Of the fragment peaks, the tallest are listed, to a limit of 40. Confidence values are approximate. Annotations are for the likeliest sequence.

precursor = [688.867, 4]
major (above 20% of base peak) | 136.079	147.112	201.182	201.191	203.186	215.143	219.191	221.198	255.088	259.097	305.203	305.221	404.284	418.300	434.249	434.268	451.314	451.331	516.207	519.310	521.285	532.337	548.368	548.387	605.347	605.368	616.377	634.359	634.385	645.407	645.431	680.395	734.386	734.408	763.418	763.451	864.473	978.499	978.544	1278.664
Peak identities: y1 = 451.314 | y3 = 605.347 | y4 = 734.408 | b1 = 434.249 | b2 = 521.285 | b4 = 763.418 | b5 = 864.473 | b6 = 978.499
Peptide call: [iTRAQ8plex]-ESLETNLEGLTVDEALEGN[Ammonia-loss]K[iTRAQ8plex]
How sure: long shot
Other possibilities: [iTRAQ8plex]-ESLETNLEGLTVDEAIEGN[Ammonia-loss]K[iTRAQ8plex] (long shot)
Neutral mass: 2751.439 Da

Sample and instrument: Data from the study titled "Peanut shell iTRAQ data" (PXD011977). Organism: Arachis hypogaea. Conditions of this sample: run type: fraction series; material: shell; extract: high-pH reversed-phase peptide fraction; itraq channels: mixed treatment conditions. Digestion protease: trypsin. Acquisition was done on TripleTOF 5600.